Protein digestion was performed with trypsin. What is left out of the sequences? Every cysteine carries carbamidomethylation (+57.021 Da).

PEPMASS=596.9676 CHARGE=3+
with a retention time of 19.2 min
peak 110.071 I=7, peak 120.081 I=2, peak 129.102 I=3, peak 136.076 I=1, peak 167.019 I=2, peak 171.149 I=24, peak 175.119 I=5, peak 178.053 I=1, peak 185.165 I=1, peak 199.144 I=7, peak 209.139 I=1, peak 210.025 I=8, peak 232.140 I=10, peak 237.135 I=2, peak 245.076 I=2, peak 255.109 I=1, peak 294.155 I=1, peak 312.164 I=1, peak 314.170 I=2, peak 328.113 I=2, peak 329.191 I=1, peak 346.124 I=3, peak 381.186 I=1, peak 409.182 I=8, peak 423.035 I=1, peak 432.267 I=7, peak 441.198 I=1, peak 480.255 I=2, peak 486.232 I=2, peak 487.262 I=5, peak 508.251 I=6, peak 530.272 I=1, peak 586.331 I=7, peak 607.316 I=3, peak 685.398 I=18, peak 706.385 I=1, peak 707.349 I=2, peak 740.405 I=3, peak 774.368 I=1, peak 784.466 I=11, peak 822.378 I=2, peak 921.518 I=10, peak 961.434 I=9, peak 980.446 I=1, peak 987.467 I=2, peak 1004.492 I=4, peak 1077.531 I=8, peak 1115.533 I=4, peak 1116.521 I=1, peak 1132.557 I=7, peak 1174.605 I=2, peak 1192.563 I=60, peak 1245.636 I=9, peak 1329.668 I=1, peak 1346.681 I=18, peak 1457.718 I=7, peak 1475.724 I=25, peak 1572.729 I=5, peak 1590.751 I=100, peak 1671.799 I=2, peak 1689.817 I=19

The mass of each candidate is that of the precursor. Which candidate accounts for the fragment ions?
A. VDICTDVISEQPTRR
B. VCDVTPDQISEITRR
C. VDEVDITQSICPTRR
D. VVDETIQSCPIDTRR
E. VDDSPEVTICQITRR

(D)
Matches among the b and y ions: 4 for A, 3 for B, 5 for C, 11 for D and 3 for E.

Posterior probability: 99%
Peak identities: a2 = 171.15; y1 = 175.12; b2 = 199.14; internal-DE = 245.08; b3 = 314.17; internal-DET-H2O = 328.11; internal-DET = 346.12; y3 = 432.27; y4-NH3 = 530.27; y6-NH3 = 740.41; y8-NH3 = 987.47; y8 = 1004.49; y9-NH3 = 1115.53; y9 = 1132.56; y10 = 1245.64; y11 = 1346.68; y12-H2O = 1457.72; y12 = 1475.72; y13-H2O = 1572.73; y13 = 1590.75; y14-H2O = 1671.80; y14 = 1689.82